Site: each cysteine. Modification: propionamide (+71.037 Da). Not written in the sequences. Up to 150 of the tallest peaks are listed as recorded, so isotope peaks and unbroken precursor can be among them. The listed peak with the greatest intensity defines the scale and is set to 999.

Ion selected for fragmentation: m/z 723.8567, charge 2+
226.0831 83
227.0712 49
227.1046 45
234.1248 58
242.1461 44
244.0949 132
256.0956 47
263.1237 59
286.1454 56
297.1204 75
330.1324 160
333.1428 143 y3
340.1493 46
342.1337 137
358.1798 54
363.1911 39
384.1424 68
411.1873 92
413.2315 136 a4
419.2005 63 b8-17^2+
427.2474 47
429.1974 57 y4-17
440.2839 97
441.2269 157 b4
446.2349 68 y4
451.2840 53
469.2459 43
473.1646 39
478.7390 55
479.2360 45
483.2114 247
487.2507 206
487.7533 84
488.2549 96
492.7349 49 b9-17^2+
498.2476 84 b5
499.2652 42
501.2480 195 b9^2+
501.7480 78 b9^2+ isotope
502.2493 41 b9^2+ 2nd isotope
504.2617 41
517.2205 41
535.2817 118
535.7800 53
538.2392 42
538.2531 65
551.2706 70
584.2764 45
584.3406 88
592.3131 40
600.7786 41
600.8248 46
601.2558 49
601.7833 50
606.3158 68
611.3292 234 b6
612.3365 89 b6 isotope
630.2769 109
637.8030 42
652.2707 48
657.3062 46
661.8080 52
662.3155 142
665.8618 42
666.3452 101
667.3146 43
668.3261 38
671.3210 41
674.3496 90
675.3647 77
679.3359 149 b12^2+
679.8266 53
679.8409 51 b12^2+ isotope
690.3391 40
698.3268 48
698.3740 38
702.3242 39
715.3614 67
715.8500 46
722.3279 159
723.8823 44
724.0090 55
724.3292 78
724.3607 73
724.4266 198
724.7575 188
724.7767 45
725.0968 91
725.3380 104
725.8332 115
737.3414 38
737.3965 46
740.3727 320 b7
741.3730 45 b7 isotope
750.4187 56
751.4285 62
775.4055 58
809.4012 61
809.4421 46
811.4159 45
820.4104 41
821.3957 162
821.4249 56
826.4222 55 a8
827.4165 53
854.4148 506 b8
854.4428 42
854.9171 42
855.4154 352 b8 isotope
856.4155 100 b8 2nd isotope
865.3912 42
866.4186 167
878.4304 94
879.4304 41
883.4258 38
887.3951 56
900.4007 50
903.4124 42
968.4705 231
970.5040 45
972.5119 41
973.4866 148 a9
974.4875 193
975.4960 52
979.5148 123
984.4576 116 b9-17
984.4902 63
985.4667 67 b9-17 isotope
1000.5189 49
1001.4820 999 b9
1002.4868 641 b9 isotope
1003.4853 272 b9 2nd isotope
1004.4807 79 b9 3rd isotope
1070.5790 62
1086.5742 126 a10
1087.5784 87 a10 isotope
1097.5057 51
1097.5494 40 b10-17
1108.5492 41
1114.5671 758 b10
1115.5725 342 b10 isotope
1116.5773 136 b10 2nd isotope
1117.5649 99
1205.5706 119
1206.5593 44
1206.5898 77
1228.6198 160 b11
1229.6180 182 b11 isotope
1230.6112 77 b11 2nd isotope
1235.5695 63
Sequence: GVFHGIENFINEA
Reliability: 99%
Lower-ranked matches: n/a
Chemical formula: C66H95N17O20
Error: +3.4 ppm
Measured neutral mass: 1445.699 Da
Order taken from the database: G1-H4

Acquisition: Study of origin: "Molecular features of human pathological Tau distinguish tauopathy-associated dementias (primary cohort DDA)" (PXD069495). The origin of the sample is Homo sapiens. Conditions of this sample: material: cerebral cortex; clinical group: chronic traumatic encephalopathy; extract: sarkosyl-insoluble fraction. Proteolytic enzyme: trypsin. Spectra from timsTOF Pro.